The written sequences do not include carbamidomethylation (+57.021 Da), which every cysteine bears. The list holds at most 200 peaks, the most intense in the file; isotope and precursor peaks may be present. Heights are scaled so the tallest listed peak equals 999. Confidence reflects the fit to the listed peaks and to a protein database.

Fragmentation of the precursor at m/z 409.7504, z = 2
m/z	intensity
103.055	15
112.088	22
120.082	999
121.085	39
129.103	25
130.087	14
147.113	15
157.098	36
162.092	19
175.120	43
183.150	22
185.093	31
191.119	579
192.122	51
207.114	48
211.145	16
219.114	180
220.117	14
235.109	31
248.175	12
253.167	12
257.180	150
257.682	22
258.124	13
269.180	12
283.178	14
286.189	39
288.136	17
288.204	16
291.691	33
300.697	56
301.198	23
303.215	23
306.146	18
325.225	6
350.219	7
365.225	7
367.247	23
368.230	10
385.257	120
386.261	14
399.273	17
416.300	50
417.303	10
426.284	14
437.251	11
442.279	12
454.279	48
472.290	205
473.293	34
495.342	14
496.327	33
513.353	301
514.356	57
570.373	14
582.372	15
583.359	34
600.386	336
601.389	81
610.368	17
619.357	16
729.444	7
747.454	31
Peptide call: AFSPLRK
Estimated confidence: 99%
Alternatives: none in contention
Modifications: none | Formula: C38H63N11O9 | Backbone bonds with an ion: 6 of 6 | Species: Homo sapiens | Observed mass: 817.486 Da | Residues the ladder does not order: none
Marked peaks: 147.11 is y1; 303.22 is y2; 416.30 is y3; 513.35 is y4; 257.18 is y4(2+); 600.39 is y5; 300.70 is y5(2+); 747.45 is y6; 219.11 is b2; 306.15 is b3; 129.10 is y1-H2O; 130.09 is y1-NH3; 286.19 is y2-NH3; 399.27 is y3-NH3; 495.34 is y4-H2O; 496.33 is y4-NH3; 582.37 is y5-H2O; 583.36 is y5-NH3; 291.69 is y5-H2O(2+); 729.44 is y6-H2O; 365.23 is y6-H2O(2+); 288.14 is b3-H2O; 191.12 is a2; 157.10 is SP-CO internal; 183.15 is PL-CO internal; 185.09 is SP internal; 207.11 is FS-CO internal; 211.15 is PL internal; 235.11 is FS internal; 367.25 is PLR internal; 454.28 is SPLR internal; 112.09 is imm. R-NH3; 120.08 is imm. F; 121.09 is imm. F+i; 192.12 is a2+i; 220.12 is b2+i; 257.68 is y4(2+)+i; 301.20 is y5(2+)+i; 417.30 is y3+i; 514.36 is y4+i; 601.39 is y5+i

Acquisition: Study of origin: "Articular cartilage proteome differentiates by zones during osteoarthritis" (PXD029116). Organism of origin: Homo sapiens. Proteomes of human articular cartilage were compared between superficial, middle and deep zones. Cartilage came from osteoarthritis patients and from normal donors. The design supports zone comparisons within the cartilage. Conditions of this sample: material: articular cartilage; extract: superficial zone. Protease for the digest: trypsin. Recorded on Q Exactive.